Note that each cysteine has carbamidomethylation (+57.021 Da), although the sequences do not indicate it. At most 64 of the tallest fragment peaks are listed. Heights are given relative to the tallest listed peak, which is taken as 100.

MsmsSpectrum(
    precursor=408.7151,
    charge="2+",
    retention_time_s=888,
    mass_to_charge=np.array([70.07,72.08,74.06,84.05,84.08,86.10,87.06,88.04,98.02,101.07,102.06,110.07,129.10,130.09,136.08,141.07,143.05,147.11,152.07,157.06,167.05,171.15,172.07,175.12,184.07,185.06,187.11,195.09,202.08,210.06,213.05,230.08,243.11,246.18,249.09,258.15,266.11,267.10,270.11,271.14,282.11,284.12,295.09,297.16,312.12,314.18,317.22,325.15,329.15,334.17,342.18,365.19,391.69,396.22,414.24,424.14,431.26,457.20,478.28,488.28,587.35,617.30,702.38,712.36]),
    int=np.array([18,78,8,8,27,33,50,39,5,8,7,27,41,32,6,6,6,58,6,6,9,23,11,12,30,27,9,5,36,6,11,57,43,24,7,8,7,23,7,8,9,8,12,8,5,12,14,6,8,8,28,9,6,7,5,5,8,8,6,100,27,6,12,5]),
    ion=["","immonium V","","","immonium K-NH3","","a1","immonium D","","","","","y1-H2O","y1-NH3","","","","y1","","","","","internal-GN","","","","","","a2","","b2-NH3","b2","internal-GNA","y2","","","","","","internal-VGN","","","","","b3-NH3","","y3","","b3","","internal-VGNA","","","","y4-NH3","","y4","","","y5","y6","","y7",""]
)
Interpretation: NDVGNAVK
Confidence: 99%
Calculated monoisotopic mass: 815.4137 Da | Explained intensity: 63% | Backbone bonds with an ion: 7 of 7 | Organism: Caenorhabditis elegans | Neutral mass: 815.416 Da

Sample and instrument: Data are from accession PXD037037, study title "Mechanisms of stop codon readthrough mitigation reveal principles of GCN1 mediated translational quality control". The study covers Caenorhabditis elegans and Homo sapiens. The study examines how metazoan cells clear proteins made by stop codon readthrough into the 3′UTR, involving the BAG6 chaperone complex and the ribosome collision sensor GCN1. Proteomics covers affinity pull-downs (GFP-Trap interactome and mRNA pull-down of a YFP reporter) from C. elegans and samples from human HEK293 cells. The peptides result from digestion with trypsin. Instrument used: Q Exactive HF. Fragmentation used: HCD.